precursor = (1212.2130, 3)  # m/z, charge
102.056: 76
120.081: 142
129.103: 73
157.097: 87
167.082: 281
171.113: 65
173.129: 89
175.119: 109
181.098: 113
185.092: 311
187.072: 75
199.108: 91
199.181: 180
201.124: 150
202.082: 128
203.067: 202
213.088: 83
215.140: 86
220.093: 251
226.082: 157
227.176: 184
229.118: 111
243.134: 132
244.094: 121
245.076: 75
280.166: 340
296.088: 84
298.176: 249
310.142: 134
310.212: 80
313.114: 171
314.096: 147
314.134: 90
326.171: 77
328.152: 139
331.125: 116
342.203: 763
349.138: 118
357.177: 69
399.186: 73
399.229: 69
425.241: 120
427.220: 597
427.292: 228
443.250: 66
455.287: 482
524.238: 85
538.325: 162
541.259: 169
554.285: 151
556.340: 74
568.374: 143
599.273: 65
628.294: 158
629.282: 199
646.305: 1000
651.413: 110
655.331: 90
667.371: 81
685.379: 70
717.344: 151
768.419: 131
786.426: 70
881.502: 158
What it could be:
  IIDIITETLGFDEPTEAAEGEENDEDAAPSIENS | 0.60
  anything else | 0.40
Fragment matches: 646.305 [y6], 342.203 [b3], 427.220 [int(PSIE)], 455.287 [b4], 280.166 [int(PSI-H2O)], 185.092 [int(PS)], 167.082 [int(PS-H2O)], 220.093 [y2], 298.176 [int(PSI)], 427.292 [a4], 203.067 [y2-NH3], 629.282 [y6-NH3], 227.176 [b2], 199.181 [a2], 541.259 [int(PSIEN)], 628.294 [y6-H2O], 881.502 [b8-H2O], 226.082 [int(EN-H2O)], 717.344 [y7], 201.124 [int(SI)], 568.374 [b5], 120.081 [imm. F], 328.152 [int(EPT)], 310.142 [int(EPT-H2O)], 243.134 [int(IE)], 202.082 [y2-H2O], 244.094 [int(EN)], 349.138 [y3], 331.125 [y3-H2O], 181.098 [int(PT-H2O)], 229.118 [int(ID)], 651.413 [b6-H2O], 199.108 [int(PT)], 173.129 [int(SI-CO)], 157.097 [int(PS-CO)], 215.140 [int(IT)], 102.056 [imm. E], 245.076 [int(DE)], 187.072 [int(EG)], 399.186 [int(PTEA)], 357.177 [int(IEN)], 443.250 [int(DIIT)], 171.113 [int(LG)], 599.273 [int(PTEAAE)]

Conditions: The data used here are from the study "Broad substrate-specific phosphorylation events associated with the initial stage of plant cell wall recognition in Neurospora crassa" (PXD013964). The origin of the sample is Neurospora crassa. Sample conditions: strain: FGSC 2489; genotype: wild type; medium: Vogel's salts, pre-grown on 2% sucrose; treatment: cellobiose; dose: 0.5%; time: 2 minute; extract: IMAC phosphopeptide enrichment. Proteins were cut into peptides with trypsin. Mass spectrometer: Q Exactive.